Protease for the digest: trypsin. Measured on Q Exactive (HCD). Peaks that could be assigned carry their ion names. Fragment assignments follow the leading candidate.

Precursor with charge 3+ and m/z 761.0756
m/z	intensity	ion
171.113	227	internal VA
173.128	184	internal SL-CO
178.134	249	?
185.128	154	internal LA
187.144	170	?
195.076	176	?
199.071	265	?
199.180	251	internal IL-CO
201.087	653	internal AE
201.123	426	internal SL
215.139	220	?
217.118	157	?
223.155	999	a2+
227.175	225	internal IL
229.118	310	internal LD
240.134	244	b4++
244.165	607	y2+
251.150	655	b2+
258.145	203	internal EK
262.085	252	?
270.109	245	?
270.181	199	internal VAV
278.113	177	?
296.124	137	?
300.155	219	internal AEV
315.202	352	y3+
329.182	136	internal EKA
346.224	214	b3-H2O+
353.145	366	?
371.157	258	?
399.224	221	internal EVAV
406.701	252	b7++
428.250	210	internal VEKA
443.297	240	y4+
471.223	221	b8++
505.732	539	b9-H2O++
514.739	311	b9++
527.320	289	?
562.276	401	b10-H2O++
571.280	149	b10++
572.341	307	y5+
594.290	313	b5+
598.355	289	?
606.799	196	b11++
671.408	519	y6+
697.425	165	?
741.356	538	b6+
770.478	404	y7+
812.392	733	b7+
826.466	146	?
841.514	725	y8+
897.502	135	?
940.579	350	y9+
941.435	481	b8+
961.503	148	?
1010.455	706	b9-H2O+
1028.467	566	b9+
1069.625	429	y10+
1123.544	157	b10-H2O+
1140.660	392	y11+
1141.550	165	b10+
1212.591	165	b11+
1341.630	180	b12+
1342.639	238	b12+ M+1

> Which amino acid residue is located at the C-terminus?
It is lysine (K).

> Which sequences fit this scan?
1) HILDDFAESLAEVAVVEKAPK (99%)